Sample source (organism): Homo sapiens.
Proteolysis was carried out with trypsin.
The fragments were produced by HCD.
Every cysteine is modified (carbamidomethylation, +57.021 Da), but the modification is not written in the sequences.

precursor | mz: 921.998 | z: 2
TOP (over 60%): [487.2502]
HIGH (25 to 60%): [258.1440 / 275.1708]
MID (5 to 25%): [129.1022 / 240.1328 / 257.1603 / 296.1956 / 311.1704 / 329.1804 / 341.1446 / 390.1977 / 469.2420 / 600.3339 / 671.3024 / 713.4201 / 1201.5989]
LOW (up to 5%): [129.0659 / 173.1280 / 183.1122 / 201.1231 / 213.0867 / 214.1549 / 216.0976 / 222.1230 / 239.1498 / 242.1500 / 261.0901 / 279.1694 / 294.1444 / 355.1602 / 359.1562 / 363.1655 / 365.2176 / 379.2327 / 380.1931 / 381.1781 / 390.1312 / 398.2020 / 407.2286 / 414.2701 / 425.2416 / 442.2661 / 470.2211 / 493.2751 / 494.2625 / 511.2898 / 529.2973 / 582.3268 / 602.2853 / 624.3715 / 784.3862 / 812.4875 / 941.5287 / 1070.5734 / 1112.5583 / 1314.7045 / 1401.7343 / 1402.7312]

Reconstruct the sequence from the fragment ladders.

From precursor m/z 921.998 and charge 2+, the neutral mass comes to 1841.981 Da.

Reading the y ions from the C-terminus, with water plus a proton (19.018) as the start:
y2 275.1708: +256.1530 = a gap that fits K + Q (order open)
y3 390.1977: +115.0269 = D
y4 487.2502: +97.0525 = P
y5 600.3339: +113.0837 = L/I
y6 713.4201: +113.0862 = L/I
y7 812.4875: +99.0674 = V
y8 941.5287: +129.0412 = E
y9 1070.5734: +129.0447 = E
y11 1314.7045: +244.1311 = a gap that fits F + P, or L/I + M (order open)
y12 1401.7343: +87.0298 = S
Last y ion to whole peptide (MH+): 441.25 = a stretch that the mass alone does not identify

b fragments, read from the N-terminus, starting with one proton (1.007):
b2 201.1231: +200.1158 = a gap that fits L/I + S, or T + V (order open)
b3 329.1804: +128.0573 = Q
b4 442.2661: +113.0857 = L/I
b5 529.2973: +87.0312 = S

Sequence with mass gaps: <200.1158>QLS<244.1311>EEVLLPD<256.1530>. L = Leu or Ile.

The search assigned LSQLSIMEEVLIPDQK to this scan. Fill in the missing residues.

Gap 200.1158 -> LS (200.116)
Gap 244.1311 -> IM (244.125)
Gap 256.1530 -> QK (256.154)
Its calculated mass is 1841.981 Da, and the precursor gives 1841.981.

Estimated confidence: confident
What each peak is: 129.1022 is y1-18, 173.1280 is a2, 183.1122 is b2-18, 201.1231 is b2, 213.0867 is internal PD, 214.1549 is internal QL-28, 216.0976 is internal SQ, 242.1500 is internal QL, 257.1603 is y2-18, 258.1440 is y2-17, 261.0901 is internal ME, 275.1708 is y2, 311.1704 is b3-18, 329.1804 is b3, 341.1446 is internal PDQ, 390.1312 is internal MEE, 390.1977 is y3, 414.2701 is a4, 425.2416 is b4-17, 442.2661 is b4, 469.2420 is y4-18, 470.2211 is y4-17, 487.2502 is y4, 511.2898 is b5-18, 529.2973 is b5, 582.3268 is y5-18, 600.3339 is y5, 624.3715 is b6-18, 713.4201 is y6, 812.4875 is y7, 941.5287 is y8, 1070.5734 is y9, 1112.5583 is b10-18, 1314.7045 is y11, 1401.7343 is y12, 1402.7312 is y12 isotope